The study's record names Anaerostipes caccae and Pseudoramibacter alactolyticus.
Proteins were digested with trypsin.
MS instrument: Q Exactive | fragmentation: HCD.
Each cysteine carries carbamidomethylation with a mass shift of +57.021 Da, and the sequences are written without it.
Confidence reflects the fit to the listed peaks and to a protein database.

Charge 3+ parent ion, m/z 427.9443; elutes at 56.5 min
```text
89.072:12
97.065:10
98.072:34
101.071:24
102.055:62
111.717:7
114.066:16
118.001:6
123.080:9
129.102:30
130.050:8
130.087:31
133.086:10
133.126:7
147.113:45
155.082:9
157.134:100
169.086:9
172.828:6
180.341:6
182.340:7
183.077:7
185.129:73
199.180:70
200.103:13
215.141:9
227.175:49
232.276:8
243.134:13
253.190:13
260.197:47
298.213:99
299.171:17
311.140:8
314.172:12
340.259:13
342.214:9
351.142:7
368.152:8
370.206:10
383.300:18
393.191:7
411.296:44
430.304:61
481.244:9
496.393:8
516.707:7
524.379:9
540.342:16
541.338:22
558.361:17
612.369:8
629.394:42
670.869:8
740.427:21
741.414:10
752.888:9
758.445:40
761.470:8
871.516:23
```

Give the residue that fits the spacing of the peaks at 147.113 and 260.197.
Observed 113.084, residue mass 113.084, matched to leucine or isoleucine (L/I).

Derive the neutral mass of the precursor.
1280.811 Da; that is (m/z − 1.00728) times 3.

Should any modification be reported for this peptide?
Nope.

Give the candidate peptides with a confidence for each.
#1 ALLLLEAQGLIK | confident

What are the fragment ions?
* 101.071 = imm Q
* 102.055 = imm E
* 129.102 = y1-18
* 130.087 = y1-17
* 147.113 = y1
* 157.134 = a2
* 185.129 = b2
* 199.180 = internal LL-28
* 200.103 = internal AQ
* 215.141 = internal LE-28
* 227.175 = internal LL
* 243.134 = internal LE
* 260.197 = y2
* 298.213 = b3
* 299.171 = internal QGL
* 314.172 = internal LEA
* 340.259 = internal LLL
* 370.206 = internal AQGL
* 383.300 = a4
* 411.296 = b4
* 430.304 = y4
* 524.379 = b5
* 540.342 = y10-18^2
* 541.338 = y5-17
* 558.361 = y5
* 612.369 = y6-17
* 629.394 = y6
* 740.427 = y7-18
* 741.414 = y7-17
* 758.445 = y7
* 871.516 = y8

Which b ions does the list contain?
b2, b3, b4 and b5.

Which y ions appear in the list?
y1, y2, y4, y5, y6, y7 and y8.

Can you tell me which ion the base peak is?
m/z 157.134 = a2; the first 2 residues (AL), charge 1+, minus CO.